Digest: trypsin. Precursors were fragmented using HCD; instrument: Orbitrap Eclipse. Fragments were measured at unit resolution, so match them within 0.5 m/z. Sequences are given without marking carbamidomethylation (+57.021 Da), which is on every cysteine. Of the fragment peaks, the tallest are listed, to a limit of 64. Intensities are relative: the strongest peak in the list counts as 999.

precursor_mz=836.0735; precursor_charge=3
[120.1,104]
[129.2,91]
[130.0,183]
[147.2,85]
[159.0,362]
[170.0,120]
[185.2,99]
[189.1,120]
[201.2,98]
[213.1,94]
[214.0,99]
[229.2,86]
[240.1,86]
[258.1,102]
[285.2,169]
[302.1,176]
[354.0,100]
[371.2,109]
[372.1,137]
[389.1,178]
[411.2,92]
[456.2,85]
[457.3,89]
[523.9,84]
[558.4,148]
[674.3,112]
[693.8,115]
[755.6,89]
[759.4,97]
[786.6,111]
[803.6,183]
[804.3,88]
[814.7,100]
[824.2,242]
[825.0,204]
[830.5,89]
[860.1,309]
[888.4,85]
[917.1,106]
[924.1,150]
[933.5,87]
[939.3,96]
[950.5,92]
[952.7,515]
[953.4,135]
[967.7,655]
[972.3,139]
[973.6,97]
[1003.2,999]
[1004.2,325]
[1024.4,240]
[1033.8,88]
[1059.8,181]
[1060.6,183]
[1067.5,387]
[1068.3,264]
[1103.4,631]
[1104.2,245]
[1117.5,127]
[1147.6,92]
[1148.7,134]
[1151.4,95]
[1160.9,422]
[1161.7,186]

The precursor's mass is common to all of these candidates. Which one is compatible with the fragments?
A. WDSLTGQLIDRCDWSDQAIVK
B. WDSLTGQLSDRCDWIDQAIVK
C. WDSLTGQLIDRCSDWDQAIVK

B, sequence WDSLTGQLSDRCDWIDQAIVK. Count of matched b and y ions: 13 for A, 16 for B and 14 for C.

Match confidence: 99%
Peak annotations:
ion	m/z
y1	147.2
y5	558.4
y7	786.6
y13++	803.6
y14++	860.1
y15++	924.1
y16++	952.7
y17++	1003.2
y18++	1059.8
y20++	1160.9
b2	302.1
b3	389.1
y1-NH3	130.0
y2-NH3	229.2
b3-H2O	371.2
b10 or y19++	1103.4
imm(W)	159.0